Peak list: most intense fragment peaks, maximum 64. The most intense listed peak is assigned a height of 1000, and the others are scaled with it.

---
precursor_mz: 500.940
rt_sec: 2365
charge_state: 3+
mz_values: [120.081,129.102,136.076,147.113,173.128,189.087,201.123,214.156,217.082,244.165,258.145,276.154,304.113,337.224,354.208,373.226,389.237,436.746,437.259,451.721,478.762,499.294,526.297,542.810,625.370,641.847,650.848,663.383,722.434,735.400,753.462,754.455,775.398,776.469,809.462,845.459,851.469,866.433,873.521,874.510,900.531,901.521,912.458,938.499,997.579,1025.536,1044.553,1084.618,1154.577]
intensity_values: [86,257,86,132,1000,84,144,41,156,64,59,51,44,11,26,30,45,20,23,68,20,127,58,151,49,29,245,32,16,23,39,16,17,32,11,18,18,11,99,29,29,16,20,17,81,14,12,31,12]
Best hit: SLSESPFKVHLEK - 0.99
Calculated mass: 1499.7984 Da
Explained intensity: 80%
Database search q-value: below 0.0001
Protein's organism: Mus musculus
Residues the ladder does not order: S1-L2, S3-E4
Fragment ions: a2 at 173.13 | y1-H2O at 129.10 | y11++ at 650.85 | internal-SE at 217.08 | y9++ at 542.81 | b2 at 201.12 | y1 at 147.11 | y8++ at 499.29 | imm. F at 120.08 | internal-SE-CO at 189.09 | y8 at 997.58 | y2-H2O at 258.15 | y4 at 526.30 | y2 at 276.15 | y5 at 625.37 | y3 at 389.24 | internal-SES at 304.11 | y6 at 753.46 | y9 at 1084.62 | internal-PFK at 373.23 | y7 at 900.53 | y11-H2O++ at 641.85 | internal-PFKVHL at 722.43

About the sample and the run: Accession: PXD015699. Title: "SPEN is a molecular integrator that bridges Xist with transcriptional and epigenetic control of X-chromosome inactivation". The sample was sourced from Mus musculus. Recorded for this sample: material: nuclear extract; extract: GFP-trap immunoprecipitate. The proteins underwent trypsin digestion. Fragmentation was carried out by HCD, with Q Exactive HF-X as the instrument.